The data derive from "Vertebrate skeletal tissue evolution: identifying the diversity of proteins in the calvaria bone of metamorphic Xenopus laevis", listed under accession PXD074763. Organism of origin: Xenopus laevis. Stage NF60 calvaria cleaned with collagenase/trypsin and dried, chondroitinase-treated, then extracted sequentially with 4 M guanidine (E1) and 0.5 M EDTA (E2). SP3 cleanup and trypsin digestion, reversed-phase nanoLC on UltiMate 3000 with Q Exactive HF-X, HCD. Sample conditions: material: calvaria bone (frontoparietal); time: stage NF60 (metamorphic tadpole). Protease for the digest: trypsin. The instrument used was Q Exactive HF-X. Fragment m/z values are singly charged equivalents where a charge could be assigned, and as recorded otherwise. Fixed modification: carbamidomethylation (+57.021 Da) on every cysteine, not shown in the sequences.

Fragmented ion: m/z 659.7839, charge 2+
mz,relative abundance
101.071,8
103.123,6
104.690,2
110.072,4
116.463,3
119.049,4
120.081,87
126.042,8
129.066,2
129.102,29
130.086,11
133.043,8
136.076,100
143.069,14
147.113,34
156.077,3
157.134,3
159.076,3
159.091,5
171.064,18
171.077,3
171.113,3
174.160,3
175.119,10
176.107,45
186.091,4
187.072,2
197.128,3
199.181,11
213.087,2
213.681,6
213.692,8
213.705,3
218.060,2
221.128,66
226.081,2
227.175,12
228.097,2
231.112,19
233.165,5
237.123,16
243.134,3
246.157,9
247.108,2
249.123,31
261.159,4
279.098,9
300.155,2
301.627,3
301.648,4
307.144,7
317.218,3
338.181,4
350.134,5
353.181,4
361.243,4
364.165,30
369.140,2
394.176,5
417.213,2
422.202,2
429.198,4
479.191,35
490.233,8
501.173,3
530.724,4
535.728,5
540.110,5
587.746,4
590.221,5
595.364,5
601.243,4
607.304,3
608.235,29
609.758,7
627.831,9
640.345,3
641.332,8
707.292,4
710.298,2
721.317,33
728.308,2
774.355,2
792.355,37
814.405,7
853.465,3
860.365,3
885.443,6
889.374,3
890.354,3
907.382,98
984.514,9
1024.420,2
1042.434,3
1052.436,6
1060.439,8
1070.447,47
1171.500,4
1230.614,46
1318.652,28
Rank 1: FTYN(+0.98)ALEDGCK, probability 0.99
Mods: deamidation on N4 | Monoisotopic mass: 1317.5547 Da | Bond coverage: 10 of 10 | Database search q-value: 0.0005 | Order not fixed by the main ion series: none
Assigned peaks: {"immonium F": 120.081, "y1-H2O": 129.102, "y1-NH3": 130.086, "immonium C(cam)": 133.043, "immonium Y": 136.076, "y1": 147.113, "internal-N(+0.98)A-CO": 159.076, "internal-N(+0.98)A": 187.072, "internal-GC": 218.060, "a2": 221.128, "b2-H2O": 231.112, "internal-LE": 243.134, "b2": 249.123, "internal-YN(+0.98)": 279.098, "internal-N(+0.98)AL": 300.155, "y2": 307.144, "internal-YN(+0.98)A": 350.134, "y3": 364.165, "b3-H2O": 394.176, "internal-N(+0.98)ALE": 429.198, "y4": 479.191, "y9(2+)": 535.728, "y5-H2O": 590.221, "y5": 608.235, "y6": 721.317, "y7": 792.355, "y8-H2O": 889.374, "y8-NH3": 890.354, "y8": 907.382, "y9-H2O": 1052.436, "y9": 1070.447, "y10": 1171.500}